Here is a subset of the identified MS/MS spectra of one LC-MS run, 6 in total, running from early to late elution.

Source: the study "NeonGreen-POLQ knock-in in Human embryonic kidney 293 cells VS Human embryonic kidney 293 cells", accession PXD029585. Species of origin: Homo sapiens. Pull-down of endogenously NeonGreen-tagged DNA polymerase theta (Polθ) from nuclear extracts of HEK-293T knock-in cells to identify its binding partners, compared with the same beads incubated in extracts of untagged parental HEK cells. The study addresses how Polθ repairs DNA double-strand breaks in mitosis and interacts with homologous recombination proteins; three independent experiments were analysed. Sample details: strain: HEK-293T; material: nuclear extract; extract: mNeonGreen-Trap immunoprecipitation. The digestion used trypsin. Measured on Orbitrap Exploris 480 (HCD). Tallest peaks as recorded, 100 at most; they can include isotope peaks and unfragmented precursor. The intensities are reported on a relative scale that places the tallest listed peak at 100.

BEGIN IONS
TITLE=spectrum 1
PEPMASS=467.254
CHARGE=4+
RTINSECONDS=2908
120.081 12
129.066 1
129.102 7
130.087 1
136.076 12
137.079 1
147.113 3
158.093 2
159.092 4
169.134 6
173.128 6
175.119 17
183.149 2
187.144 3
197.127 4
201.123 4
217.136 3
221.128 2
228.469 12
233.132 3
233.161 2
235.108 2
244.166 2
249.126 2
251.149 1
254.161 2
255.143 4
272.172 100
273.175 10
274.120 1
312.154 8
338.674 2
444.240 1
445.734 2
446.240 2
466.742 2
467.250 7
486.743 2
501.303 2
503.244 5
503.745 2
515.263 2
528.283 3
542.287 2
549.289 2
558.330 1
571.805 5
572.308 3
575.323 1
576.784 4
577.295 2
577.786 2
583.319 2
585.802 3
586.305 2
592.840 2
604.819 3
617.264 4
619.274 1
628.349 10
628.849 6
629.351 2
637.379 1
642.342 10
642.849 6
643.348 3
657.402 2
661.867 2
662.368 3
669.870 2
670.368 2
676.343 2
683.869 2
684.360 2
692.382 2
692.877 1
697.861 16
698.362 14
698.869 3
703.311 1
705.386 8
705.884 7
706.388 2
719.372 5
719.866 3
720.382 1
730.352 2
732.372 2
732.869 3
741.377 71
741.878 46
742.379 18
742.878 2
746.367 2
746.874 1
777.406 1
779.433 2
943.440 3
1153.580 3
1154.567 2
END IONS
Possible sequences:
1. ISWTRGDRTPLPVDPR, probability 0.90
Modifications: none
Backbone bonds with an ion: 5 of 15
Peak identities: y1-17 at 158.09, W immonium at 159.09, a2 at 173.13, y1 at 175.12, b2 at 201.12, y2-18 at 254.16, y2-17 at 255.14, y2 at 272.17, y2 iso1 at 273.18, int(PVD) at 312.15, b10-17^2 at 577.30, y5 at 583.32, b10^2 at 585.80, b10^2 iso1 at 586.31, b11^2 at 642.34, b11^2 iso1 at 642.85, b11^2 iso2 at 643.35, b10-17 at 1153.58

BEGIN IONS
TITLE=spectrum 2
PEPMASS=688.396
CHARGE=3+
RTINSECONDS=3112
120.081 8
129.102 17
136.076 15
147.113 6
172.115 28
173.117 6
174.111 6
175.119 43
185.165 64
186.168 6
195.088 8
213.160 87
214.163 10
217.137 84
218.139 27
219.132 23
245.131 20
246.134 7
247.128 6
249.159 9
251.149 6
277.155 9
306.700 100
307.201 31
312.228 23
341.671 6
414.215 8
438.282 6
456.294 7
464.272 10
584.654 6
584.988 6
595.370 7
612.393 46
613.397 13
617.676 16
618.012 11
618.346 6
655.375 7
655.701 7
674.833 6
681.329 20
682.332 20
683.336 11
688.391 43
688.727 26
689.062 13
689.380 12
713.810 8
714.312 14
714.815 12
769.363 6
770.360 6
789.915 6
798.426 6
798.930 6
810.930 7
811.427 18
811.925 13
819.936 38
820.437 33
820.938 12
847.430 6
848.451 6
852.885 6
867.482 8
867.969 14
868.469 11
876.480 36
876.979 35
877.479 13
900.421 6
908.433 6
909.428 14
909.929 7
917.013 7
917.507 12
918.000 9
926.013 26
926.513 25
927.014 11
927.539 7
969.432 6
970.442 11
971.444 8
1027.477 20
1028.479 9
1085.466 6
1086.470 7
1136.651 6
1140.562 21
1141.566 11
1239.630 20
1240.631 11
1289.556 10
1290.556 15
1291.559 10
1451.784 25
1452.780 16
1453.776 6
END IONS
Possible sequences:
1. VLVIGATNRPDSLDPALRR, probability 0.90
Modifications: none
Backbone bonds with an ion: 7 of 18
Peak identities: y1 at 175.12, a2 at 185.17, a2 iso1 at 186.17, b2 at 213.16, b2 iso1 at 214.16, y5^2 at 306.70, y5^2 iso1 at 307.20, b3 at 312.23, int(PALR) at 438.28, y8^2 at 464.27, y16^3 at 584.65, y16^3 iso1 at 584.99, y5-17 at 595.37, y5 at 612.39, y5 iso1 at 613.40, y17^3 at 617.68, y17^3 iso1 at 618.01, y17^3 iso2 at 618.35, y18^3 at 655.38, p^3 at 688.39, p^3 iso1 at 688.73, p^3 iso2 at 689.06, y15-18^2 at 810.93, y15-17^2 at 811.43, y15-17^2 iso1 at 811.93, y15^2 at 819.94, y15^2 iso1 at 820.44, y15^2 iso2 at 820.94, y16-17^2 at 867.97, y16-17^2 iso1 at 868.47, y16^2 at 876.48, y16^2 iso1 at 876.98, y16^2 iso2 at 877.48, y17-18^2 at 917.01, y17-17^2 at 917.51, y17-17^2 iso1 at 918.00, y17^2 at 926.01, y17^2 iso1 at 926.51, y17^2 iso2 at 927.01, y8 at 927.54, b11 at 1136.65, b14 at 1451.78, b14 iso1 at 1452.78, b14 iso2 at 1453.78

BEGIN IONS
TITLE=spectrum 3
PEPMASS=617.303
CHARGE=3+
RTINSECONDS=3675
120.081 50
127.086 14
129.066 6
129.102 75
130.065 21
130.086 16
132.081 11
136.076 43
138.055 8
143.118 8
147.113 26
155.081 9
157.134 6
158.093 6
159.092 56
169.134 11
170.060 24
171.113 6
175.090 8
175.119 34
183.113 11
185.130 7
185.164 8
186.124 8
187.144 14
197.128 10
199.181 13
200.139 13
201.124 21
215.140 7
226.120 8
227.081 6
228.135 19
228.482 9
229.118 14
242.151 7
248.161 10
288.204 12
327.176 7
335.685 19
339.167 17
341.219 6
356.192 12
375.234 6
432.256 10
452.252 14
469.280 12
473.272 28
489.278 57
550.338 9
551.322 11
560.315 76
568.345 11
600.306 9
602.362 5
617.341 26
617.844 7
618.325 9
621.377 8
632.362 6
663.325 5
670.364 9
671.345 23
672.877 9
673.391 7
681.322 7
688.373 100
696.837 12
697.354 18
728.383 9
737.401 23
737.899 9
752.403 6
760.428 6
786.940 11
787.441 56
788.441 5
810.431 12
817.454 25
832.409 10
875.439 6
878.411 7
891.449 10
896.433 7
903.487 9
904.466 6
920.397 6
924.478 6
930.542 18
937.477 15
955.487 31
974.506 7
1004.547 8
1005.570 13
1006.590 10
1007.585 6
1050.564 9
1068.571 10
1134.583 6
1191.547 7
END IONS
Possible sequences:
1. WGTLTDCVVMRDPQTK, probability 0.90
Modifications: none
Backbone bonds with an ion: 7 of 15
Peak identities: y1-18 at 129.10, y1-17 at 130.09, y1 at 147.11, W immonium at 159.09, y4-18^2 at 228.14, y2 at 248.16, y4 at 473.27, y12^2 at 696.84, y15^2 at 832.41, y7 at 875.44, y8 at 974.51

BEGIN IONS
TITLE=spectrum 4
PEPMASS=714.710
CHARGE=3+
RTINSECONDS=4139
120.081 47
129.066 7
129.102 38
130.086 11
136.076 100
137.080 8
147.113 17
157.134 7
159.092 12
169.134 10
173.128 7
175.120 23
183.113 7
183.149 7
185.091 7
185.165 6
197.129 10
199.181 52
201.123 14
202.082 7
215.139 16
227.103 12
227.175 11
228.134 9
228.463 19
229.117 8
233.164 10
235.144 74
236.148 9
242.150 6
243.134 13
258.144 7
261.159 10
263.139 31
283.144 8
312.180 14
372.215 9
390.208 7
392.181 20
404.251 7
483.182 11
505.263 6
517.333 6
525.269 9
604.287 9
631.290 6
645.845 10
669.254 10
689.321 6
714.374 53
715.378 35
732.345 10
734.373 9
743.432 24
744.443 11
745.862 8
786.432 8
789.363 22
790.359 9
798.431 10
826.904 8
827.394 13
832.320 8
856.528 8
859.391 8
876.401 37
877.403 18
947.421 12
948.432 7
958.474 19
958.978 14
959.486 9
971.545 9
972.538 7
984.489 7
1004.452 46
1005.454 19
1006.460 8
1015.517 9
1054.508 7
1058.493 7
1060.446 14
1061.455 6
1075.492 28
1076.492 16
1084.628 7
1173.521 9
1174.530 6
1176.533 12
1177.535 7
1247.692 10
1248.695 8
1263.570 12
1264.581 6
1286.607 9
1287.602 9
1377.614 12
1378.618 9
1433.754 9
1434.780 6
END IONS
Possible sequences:
1. IISEEHWYLDLPELKEK, probability 0.99
Modifications: none
Backbone bonds with an ion: 10 of 16
Peak identities: y1-18 at 129.10, y1-17 at 130.09, Y immonium at 136.08, Y immonium iso1 at 137.08, y1 at 147.11, W immonium at 159.09, a2 at 199.18, b2 at 227.18, y2-18 at 258.14, y6^2 at 372.22, y3 at 404.25, int(SEEH) at 483.18, y4 at 517.33, y6 at 743.43, y15^2 at 958.47, y15^2 iso1 at 958.98, y15^2 iso2 at 959.49, y8 at 971.55, b8 at 1058.49, y9 at 1084.63, y10 at 1247.69, y10 iso1 at 1248.70, b10 at 1286.61, b10 iso1 at 1287.60, y11 at 1433.75
Apparently also in the isolation window: YVELFLNSTAGASGGAYEHR (3+), giving y1 at 175.12, b2 at 263.14, y2 at 312.18, b3 at 392.18, b4 at 505.26, y4 at 604.29, y6 at 732.35, y7 at 789.36, y8 at 876.40, y10 at 1004.45, y11 at 1075.49, y13 at 1263.57, y14 at 1377.61

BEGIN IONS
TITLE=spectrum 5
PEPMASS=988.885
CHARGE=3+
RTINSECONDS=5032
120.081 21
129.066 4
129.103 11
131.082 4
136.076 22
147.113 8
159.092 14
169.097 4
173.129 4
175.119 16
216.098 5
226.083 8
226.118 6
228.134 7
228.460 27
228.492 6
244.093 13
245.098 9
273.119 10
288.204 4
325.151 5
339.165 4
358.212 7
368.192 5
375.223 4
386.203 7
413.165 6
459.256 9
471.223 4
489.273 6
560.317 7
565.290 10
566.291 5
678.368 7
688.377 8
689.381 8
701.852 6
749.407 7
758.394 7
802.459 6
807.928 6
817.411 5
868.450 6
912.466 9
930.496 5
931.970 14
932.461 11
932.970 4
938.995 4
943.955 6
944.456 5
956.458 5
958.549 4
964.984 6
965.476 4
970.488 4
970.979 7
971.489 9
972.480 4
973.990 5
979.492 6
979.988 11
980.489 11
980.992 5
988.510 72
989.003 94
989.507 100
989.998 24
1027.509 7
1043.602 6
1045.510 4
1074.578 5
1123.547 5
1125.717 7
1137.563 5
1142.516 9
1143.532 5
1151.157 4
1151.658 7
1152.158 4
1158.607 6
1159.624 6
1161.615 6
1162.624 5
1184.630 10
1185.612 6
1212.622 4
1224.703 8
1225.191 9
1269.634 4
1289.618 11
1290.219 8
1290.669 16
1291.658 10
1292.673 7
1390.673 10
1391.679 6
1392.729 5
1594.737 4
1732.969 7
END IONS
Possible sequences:
1. SAGGLMFNTGIGQHILKNPLIINSIIDK, probability 0.90
Modifications: none
Backbone bonds with an ion: 9 of 27
Peak identities: F immonium at 120.08, y1-18 at 129.10, a2 at 131.08, y1 at 147.11, b3 at 216.10, b4 at 273.12, b5-18 at 368.19, y3 at 375.22, b5 at 386.20, y6 at 689.38, y7 at 802.46, y21^2 at 1151.16, y21^2 iso1 at 1151.66, y21^2 iso2 at 1152.16, y22^2 at 1224.70, y23^2 at 1290.22

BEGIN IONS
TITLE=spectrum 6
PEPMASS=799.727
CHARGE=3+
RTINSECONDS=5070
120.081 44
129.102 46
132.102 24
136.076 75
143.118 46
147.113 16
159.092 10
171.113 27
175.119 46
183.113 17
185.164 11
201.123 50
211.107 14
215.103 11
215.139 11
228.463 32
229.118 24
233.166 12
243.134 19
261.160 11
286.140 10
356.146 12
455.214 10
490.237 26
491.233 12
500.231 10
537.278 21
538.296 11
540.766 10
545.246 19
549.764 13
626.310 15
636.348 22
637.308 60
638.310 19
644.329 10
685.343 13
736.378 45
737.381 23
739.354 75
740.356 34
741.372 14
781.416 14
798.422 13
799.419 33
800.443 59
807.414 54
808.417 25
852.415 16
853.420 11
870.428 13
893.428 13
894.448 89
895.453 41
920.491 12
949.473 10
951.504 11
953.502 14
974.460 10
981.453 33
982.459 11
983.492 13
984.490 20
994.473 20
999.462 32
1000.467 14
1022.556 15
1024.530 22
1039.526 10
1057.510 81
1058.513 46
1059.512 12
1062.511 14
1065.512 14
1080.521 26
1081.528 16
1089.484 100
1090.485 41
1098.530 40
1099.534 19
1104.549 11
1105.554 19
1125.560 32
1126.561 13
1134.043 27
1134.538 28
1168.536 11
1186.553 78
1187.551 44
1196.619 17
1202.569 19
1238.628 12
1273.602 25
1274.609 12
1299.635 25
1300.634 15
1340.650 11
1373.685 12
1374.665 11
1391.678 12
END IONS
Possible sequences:
1. EVEGKTPEEVIEYSAVFWER, probability 0.99
Modifications: none
Backbone bonds with an ion: 14 of 19
Peak identities: F immonium at 120.08, Y immonium at 136.08, int(AV-28) at 143.12, W immonium at 159.09, int(AV) at 171.11, y1 at 175.12, a2 at 201.12, b2-18 at 211.11, int(IE-28) at 215.14, b2 at 229.12, int(IE) at 243.13, int(VEG) at 286.14, int(PEE) at 356.15, int(PEEV) at 455.21, y3 at 490.24, b9-18^2 at 491.23, b9^2 at 500.23, b10-18^2 at 540.77, b10^2 at 549.76, b6-18 at 626.31, y4 at 637.31, y4 iso1 at 638.31, b6 at 644.33, y5 at 736.38, y5 iso1 at 737.38, b7 at 741.37, y6 at 807.41, y6 iso1 at 808.42, b8-18 at 852.42, b8-18 iso1 at 853.42, b8 at 870.43, y7 at 894.45, y7 iso1 at 895.45, b9-18 at 981.45, b9-18 iso1 at 982.46, y16-17^2 at 983.49, b9 at 999.46, b9 iso1 at 1000.47, y8 at 1057.51, y8 iso1 at 1058.51, y8 iso2 at 1059.51, b10-18 at 1080.52, b10-18 iso1 at 1081.53, b10 at 1098.53, b10 iso1 at 1099.53, y19-18^2 at 1125.56, y9-18 at 1168.54, y9 at 1186.55, y9 iso1 at 1187.55, y10 at 1299.64, y10 iso1 at 1300.63, b12 at 1340.65